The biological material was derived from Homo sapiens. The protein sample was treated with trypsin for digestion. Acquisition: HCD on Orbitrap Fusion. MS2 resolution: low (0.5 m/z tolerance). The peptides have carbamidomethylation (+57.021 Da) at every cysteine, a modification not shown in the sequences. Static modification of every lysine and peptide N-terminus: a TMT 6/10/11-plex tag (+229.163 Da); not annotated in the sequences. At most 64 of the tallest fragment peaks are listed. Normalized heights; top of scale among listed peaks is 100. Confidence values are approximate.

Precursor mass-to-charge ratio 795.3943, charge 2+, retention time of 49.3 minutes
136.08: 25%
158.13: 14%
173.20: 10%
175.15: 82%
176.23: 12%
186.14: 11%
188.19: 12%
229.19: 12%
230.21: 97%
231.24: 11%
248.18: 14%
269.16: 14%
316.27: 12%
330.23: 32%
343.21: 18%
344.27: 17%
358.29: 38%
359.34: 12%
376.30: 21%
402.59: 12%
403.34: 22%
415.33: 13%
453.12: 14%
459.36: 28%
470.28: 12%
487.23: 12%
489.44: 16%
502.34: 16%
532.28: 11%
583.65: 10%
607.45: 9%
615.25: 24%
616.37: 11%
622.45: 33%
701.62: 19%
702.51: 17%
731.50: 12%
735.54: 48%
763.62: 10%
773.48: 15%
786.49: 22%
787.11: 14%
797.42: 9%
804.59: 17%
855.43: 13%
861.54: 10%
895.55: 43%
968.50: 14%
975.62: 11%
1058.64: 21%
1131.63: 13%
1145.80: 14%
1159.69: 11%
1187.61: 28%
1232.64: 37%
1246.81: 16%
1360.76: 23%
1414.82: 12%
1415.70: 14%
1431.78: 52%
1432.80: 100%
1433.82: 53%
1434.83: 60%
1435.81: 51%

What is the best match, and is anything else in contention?
QTYLCYEVER (prob. 99%)

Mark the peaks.
immonium Y = 136.08 | y1-NH3 = 158.13 | y1 = 175.15 | a1 = 330.23 | b1 = 358.29 | b1 iso1 = 359.34 | y3 = 403.34 | b2 = 459.36 | y4 = 532.28 | b3 = 622.45 | b4 = 735.54 | parent-H2O++ = 786.49 | y6 = 855.43 | b5 = 895.55 | y7 = 968.50 | b6 = 1058.64 | y8 = 1131.63 | a7 = 1159.69 | b7 = 1187.61 | y9 = 1232.64 | b9 = 1415.70

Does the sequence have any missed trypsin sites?
No site was missed.

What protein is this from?
DNA dC->dU-editing enzyme APOBEC-3B (APOBEC3B, Q9UH17), residues 213 to 222.

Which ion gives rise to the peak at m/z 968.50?
mz=968.50; ion=y7; description=the last 7 residues (LCYEVER), charge 1+